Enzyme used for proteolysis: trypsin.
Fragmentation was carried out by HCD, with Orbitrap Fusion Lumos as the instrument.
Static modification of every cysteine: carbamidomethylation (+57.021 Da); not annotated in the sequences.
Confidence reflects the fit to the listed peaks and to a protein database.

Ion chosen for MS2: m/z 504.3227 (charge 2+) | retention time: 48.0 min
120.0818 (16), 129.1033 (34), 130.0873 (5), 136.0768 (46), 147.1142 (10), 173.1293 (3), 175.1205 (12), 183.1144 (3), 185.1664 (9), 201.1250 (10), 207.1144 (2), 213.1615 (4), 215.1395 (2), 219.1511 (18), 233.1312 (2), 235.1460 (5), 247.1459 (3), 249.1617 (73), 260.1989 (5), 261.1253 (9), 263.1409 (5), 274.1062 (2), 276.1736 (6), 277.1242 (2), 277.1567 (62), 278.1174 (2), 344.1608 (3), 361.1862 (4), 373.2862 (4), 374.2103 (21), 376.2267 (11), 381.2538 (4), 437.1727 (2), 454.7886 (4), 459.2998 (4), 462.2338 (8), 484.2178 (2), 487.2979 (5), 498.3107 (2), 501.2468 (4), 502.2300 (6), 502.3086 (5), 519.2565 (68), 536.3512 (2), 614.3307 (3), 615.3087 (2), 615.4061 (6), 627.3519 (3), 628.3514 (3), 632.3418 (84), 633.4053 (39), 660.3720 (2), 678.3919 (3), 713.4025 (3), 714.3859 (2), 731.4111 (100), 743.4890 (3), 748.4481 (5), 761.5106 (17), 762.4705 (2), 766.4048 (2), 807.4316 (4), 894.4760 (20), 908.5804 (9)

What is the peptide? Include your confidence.
VFKPYLIK
ID confidence: secure, 99%
Other possibilities: none in contention

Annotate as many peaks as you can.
{"147.1142": "y1", "260.1989": "y2", "373.2862": "y3", "536.3512": "y4", "633.4053": "y5", "381.2538": "y6^2", "908.5804": "y7", "454.7886": "y7^2", "247.1459": "b2", "748.4481": "b6", "129.1033": "y1-H2O", "130.0873": "y1-NH3", "731.4111": "b6-NH3", "219.1511": "a2", "374.2103": "internal PYL", "487.2979": "internal PYLI", "502.3086": "internal KPYL", "120.0818": "F immonium", "136.0768": "Y immonium"}

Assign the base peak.
m/z: 731.4111 | Ion: b6-NH3 | Description: the first 6 residues (VFKPYL), charge 1+ after loss of ammonia

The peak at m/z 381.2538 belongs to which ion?
m/z 381.2538: y6^2, the last 6 residues (KPYLIK), charge 2+.

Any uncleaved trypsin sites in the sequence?
None were missed.